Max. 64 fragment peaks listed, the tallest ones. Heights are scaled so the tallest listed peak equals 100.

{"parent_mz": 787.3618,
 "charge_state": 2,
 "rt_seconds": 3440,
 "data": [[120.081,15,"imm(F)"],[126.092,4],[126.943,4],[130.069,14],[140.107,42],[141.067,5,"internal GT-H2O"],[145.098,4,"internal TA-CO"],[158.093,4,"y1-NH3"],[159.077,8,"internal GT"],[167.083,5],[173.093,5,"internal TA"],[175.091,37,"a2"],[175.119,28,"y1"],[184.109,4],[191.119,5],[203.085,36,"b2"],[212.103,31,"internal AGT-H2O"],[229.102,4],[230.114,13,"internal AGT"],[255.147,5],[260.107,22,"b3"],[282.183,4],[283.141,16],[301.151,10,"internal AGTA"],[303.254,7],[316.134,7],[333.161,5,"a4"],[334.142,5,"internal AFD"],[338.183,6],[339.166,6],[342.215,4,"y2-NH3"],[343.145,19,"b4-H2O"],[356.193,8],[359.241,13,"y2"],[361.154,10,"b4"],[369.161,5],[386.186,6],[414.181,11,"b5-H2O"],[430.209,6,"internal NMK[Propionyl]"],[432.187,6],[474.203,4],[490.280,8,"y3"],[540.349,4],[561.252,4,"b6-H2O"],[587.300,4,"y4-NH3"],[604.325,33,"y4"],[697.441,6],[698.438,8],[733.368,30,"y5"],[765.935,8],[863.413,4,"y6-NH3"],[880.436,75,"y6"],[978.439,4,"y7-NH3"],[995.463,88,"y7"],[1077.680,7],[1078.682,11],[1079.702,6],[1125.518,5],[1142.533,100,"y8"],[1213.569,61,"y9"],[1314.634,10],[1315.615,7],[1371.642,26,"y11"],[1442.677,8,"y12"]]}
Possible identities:
#1 MAGTAFDFENMK[Propionyl]R, probability 90%
Chemical formula: C68H104N18O21S2
Bonds covered: 12 of 12
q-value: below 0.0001
Order not shown by the fragments: none

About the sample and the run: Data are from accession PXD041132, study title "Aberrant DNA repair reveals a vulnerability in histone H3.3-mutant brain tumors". Species: Homo sapiens. Recorded for this sample: strain: U2OS; material: cells (histone gel bands from total extract). Digestion of the proteins employed trypsin. Fragmentation was carried out by HCD, with Q Exactive HF as the instrument.